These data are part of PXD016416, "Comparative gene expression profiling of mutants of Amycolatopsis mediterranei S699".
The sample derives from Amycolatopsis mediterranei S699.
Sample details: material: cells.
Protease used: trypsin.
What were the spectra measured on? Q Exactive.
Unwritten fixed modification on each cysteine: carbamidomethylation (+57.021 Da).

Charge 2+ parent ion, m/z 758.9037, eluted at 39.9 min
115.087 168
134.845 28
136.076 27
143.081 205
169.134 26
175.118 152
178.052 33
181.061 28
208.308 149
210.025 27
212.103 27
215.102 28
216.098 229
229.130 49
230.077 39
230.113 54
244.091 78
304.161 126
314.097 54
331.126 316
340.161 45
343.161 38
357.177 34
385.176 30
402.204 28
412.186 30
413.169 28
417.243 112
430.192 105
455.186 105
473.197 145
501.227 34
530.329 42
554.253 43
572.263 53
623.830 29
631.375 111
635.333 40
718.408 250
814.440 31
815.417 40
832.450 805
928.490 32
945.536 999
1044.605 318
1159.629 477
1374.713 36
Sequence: AASQDVINSTLIER (0.99)
Calculated mass: 1515.7893 Da | Error: +2.3 ppm | Backbone bonds with an ion: 12 of 13 | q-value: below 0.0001 | Order not shown by the fragments: none
What each peak is: 115.09 -> a2+ | 143.08 -> b2+ | 175.12 -> y1+ | 212.10 -> b3-H2O+ | 215.10 -> DV internal | 216.10 -> SQ internal | 230.11 -> b3+ | 244.09 -> QD internal | 304.16 -> y2+ | 331.13 -> SQD internal | 340.16 -> b4-H2O+ | 343.16 -> QDV internal | 417.24 -> y3+ | 430.19 -> SQDV internal | 455.19 -> b5-H2O+ | 473.20 -> b5+ | 530.33 -> y4+ | 554.25 -> b6-H2O+ | 572.26 -> b6+ | 631.38 -> y5+ | 718.41 -> y6+ | 814.44 -> y7-H2O+ | 815.42 -> y7-NH3+ | 832.45 -> y7+ | 945.54 -> y8+ | 1044.61 -> y9+ | 1159.63 -> y10+ | 1374.71 -> y12+